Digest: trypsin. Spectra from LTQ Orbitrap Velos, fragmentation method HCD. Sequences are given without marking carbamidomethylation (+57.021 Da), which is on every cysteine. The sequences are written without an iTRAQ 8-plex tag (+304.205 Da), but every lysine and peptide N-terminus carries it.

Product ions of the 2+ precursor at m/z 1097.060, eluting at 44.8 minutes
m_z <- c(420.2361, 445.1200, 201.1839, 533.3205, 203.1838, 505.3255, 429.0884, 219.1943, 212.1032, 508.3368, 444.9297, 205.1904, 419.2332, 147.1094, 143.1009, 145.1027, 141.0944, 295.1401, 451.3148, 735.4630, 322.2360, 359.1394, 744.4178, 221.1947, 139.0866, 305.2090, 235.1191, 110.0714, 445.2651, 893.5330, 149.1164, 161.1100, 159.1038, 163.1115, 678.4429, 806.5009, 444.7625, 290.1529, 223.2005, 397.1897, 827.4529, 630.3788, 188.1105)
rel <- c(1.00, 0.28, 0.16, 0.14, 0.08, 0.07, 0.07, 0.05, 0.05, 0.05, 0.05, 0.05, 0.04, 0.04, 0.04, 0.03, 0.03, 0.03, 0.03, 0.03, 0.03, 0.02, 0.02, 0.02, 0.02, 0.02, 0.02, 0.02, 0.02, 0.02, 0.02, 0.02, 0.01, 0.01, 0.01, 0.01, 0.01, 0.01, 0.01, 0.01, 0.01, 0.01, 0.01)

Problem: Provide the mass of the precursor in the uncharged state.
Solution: Using (m/z − 1.00728) × 2, the mass is 2192.105 Da.

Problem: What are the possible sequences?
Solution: {"DIPNM(ox)FM(ox)DSAGGLGK": "99%"}

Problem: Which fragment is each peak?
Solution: 212.1032 = int(PN) | 305.2090 = tag ion | 359.1394 = int(PNM(ox)) | 420.2361 = b(1) | 451.3148 = y(1) | 505.3255 = a(2) | 508.3368 = y(2) | 533.3205 = b(2) | 630.3788 = b(3) | 678.4429 = y(4) | 735.4630 = y(5) | 744.4178 = b(4) | 806.5009 = y(6) | 827.4529 = b(5)-CH4SO | 893.5330 = y(7)

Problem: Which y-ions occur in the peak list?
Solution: y1, y2, y4, y5, y6 and y7.

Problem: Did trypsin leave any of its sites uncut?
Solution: It has none.

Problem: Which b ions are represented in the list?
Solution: b1, b2, b3 and b4.

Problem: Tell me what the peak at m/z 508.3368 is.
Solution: The ion y(2) gives the peak at m/z 508.3368; it corresponds to the last 2 residues (GK), charge 1+.